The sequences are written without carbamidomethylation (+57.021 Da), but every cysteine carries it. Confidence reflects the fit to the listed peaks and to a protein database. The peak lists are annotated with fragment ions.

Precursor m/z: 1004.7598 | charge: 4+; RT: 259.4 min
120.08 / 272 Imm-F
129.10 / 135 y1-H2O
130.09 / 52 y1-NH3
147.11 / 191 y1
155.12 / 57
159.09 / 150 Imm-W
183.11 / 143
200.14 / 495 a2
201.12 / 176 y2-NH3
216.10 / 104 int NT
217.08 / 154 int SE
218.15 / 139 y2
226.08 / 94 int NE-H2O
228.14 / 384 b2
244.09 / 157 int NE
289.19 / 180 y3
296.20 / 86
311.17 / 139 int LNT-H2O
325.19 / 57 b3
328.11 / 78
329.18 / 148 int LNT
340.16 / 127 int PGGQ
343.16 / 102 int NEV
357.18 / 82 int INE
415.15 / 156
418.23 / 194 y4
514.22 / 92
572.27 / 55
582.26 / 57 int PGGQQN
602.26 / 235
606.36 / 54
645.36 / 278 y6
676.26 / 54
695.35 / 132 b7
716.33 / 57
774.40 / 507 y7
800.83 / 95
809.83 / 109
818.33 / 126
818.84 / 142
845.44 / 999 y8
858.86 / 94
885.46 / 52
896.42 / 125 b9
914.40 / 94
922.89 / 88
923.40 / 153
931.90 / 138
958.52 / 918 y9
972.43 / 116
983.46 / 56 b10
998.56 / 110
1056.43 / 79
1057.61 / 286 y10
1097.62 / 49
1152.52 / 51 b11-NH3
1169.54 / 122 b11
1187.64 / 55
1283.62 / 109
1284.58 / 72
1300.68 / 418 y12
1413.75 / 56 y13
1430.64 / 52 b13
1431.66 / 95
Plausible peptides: {"NLPGGQQNSSWNFSEDTVISILNTINEVIAENLEAAK": "99%"}
Modified residues: none | Monoisotopic mass: 4014.9811 Da | Matched intensity: 73% | Bond coverage: 18 of 36 | Taxon: Homo sapiens | Measured neutral mass: 4015.010 Da | Order not fixed by the main ion series: N1-L2, G4-Q7, N8-S9, N12-F13, S14-T24, N26-E27, N32-L33

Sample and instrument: The sample was prepared from Homo sapiens. Experimental condition: material: cell line; strain: OVCA433. The digesting enzyme was trypsin. Peptides were fragmented with HCD.